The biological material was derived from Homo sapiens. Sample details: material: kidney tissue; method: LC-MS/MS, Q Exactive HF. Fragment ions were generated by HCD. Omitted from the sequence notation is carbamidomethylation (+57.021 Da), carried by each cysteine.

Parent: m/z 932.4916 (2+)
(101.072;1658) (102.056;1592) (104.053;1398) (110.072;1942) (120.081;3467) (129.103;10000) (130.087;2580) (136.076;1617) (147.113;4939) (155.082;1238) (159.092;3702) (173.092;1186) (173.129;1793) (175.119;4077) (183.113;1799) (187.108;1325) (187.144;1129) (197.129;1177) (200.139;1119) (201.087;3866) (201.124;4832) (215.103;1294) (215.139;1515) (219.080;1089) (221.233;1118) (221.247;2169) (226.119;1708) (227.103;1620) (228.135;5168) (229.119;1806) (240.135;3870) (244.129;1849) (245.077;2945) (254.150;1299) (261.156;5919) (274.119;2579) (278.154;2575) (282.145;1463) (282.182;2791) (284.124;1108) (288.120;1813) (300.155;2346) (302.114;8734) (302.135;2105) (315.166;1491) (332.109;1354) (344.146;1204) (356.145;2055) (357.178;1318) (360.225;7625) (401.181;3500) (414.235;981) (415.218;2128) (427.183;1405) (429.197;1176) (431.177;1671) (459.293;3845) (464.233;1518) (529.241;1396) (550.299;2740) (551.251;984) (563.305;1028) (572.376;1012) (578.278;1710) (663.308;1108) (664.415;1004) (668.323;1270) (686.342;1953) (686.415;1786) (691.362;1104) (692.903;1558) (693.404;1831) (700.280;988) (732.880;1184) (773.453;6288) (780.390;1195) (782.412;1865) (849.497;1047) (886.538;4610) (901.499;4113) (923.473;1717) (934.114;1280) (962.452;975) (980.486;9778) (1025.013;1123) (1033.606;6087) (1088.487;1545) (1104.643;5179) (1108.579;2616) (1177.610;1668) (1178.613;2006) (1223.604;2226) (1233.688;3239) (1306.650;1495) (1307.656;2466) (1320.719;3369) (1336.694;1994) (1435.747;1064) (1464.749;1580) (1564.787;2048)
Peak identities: 102.056 (immonium E), 120.081 (immonium F), 129.103 (y(1)-H2O), 130.087 (y(1)-NH3), 147.113 (y(1)), 173.129 (a(2)), 183.113 (b(2)-H2O), 201.124 (b(2)), 244.129 (y(2)-NH3), 261.156 (y(2)), 282.182 (b(3)-H2O), 284.124 (internal SVD-H2O), 288.120 (internal SEA), 302.135 (internal SVD), 315.166 (internal LSN), 332.109 (internal DES), 344.146 (internal VDE), 360.225 (y(3)), 414.235 (internal SNLV), 415.218 (b(4)), 431.177 (internal SVDE), 459.293 (y(4)), 572.376 (y(5)), 686.415 (y(6)), 773.453 (y(7)), 886.538 (y(8)), 1033.606 (y(9)), 1104.643 (y(10)), 1233.688 (y(11)), 1320.719 (y(12)), 1564.787 (y(14))
Proposed peptide: LSVDESEAFLSNLVVNK
Confidence: 99%
Mods: none
Precursor error: +3.3 ppm
Backbone bonds with an ion: 15 of 16
Source protein: 26S proteasome non-ATPase regulatory subunit 12 (PSMD12, O00232)
Location: 384-400
Neutral mass: 1862.969 Da
Likely co-fragmented peptide: DWVQLDKPFADFIDR [z=2] - 175.119 (y(1)), 302.114 (b(2)), 401.181 (b(3)), 529.241 (b(4)), 550.299 (y(4)), 980.486 (y(8)), 1108.579 (y(9)), 1223.604 (y(10)), 1336.694 (y(11)), 1464.749 (y(12))